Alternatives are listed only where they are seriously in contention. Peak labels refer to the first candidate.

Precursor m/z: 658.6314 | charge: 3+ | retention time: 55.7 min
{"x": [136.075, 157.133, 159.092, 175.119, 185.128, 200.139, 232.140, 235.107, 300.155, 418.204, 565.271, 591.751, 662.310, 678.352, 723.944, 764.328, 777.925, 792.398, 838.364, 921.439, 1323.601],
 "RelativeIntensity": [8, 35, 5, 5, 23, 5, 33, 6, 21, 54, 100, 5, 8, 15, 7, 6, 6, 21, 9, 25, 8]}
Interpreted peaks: {"y1+": 175.119, "y2+": 232.140, "y4+": 418.204, "y5+": 565.271, "y6+": 678.352, "y7+": 792.398, "y8+": 921.439, "y10+": 1323.601, "y10++": 662.310, "y12++": 764.328, "b2+": 185.128, "b3+": 300.155, "b9++": 591.751, "a2+": 157.133}
Sequence: IADFGM(+15.99)C(+57.02)K(+114.04)ENIFGEGR (confidence 0.99)
Molecular formula: C83H128N24O28S2
Mass error: -2.4 ppm
Matched intensity: 89%
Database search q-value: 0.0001
Protein match: Protein kinase C delta type (Prkcd, P28867)
Residues: 487-502
Observed mass: 1972.872 Da
Order not shown by the fragments: I1-A2, G5-M6, C7-K8, G13-E14

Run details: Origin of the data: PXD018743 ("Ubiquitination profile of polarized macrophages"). Sample species: Mus musculus. The study profiles protein ubiquitination in mouse macrophages polarized by different stimuli. Macrophages treated with PBS (control), LPS (pro-inflammatory) or IL-4 (alternative stimulation) were subjected to ubiquitin-remnant (K-ε-GG) peptide enrichment and label-free LC-MS/MS, one run per condition. Sample conditions: material: macrophages; treatment: vehicle (PBS); extract: K-ε-GG ubiquitin remnant peptide enrichment. The digest was prepared with trypsin. How were the spectra acquired? On Q Exactive, using HCD.